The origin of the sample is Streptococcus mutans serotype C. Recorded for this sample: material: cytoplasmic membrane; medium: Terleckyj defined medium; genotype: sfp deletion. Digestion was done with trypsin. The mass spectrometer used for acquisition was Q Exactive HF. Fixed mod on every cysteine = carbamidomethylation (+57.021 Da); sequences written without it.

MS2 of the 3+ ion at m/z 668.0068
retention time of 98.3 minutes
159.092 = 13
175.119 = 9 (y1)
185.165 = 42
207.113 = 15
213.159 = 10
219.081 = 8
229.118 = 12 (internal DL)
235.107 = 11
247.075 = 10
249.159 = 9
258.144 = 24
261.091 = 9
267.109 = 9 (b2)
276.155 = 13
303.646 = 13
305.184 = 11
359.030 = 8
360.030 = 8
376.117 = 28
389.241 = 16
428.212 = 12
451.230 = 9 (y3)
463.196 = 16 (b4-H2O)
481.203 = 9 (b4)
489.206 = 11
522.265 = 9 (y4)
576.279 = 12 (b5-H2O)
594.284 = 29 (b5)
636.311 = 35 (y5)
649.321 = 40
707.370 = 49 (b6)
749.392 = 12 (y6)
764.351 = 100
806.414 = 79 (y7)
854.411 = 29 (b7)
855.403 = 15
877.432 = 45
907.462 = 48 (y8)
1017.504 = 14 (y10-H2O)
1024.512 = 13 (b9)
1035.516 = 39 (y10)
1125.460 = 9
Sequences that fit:
1. EHVDLIM[Oxidation]LGATGLNAFER - confident
PTMs: oxidation on M7; Calculated monoisotopic mass: 2000.9990 Da; Share of listed intensity explained: 47%; Bond coverage: 14 of 17; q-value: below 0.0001; Organism: Streptococcus mutans; Order not fixed by the main ion series: E1-H2, V3-D4, F16-E17
Another precursor seems to contribute: AKGDWSMDSFIDMEIEK (3+, m/z 667.97): y2 = 276.155 | y3 = 389.241 | y5 = 649.321 | y6 = 764.351 | y7 = 877.432 | b10 = 1125.460